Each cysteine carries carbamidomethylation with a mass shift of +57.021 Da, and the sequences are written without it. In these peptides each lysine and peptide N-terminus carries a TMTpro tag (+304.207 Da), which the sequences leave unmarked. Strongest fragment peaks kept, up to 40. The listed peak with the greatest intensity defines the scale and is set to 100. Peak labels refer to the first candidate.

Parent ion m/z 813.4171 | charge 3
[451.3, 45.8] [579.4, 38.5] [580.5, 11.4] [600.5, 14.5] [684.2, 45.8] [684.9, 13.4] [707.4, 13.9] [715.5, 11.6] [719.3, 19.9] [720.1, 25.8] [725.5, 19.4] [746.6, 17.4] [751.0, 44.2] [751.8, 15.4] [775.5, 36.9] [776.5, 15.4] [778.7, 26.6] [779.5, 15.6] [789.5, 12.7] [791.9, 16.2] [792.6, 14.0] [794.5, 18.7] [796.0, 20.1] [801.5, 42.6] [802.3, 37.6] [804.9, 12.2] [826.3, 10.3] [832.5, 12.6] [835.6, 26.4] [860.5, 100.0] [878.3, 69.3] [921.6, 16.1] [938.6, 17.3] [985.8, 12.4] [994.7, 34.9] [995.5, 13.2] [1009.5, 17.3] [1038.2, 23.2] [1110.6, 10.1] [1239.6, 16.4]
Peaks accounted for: 451.3 is y1 | 579.4 is y2 | 707.4 is y3 | 794.5 is y4 | 938.6 is y6 | 600.5 is y8++ | 715.5 is y10++ | 832.5 is y12++ | 775.5 is b5 | 1009.5 is b7 | 1110.6 is b8 | 1239.6 is b9 | 751.0 is b11++ | 994.7 is b16++ | 580.5 is y2 isotope | 776.5 is b5 isotope
Candidate peptides:
#1 NVSGISFTENM[Oxidation]GSSQQK, probability 0.99
Chemical formula: C90[13C]14H170N24[15N]4O36S; Calculated mass: 2437.2404 Da; From protein: E3 SUMO-protein ligase RanBP2 (RANBP2, P49792); Taxon: Homo sapiens; Neutral mass: 2437.229 Da; Order not shown by the fragments: N1-I5, S6-F7, N10-M11, G12-S13

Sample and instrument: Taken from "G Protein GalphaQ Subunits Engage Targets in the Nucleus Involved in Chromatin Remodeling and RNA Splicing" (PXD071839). The sample under study is from Homo sapiens. The sample: strain: HEK293A; material: cells; extract: streptavidin pulldown of biotinylated proteins; multiplexed conditions: Galphaq(Q209L)-TurboID, Galphaq(wild type)-TurboID, TurboID-CaaX control. Digest: trypsin. Recorded with CID fragmentation (instrument: Orbitrap Fusion). Fragments were measured at unit resolution, so match them within 0.5 m/z.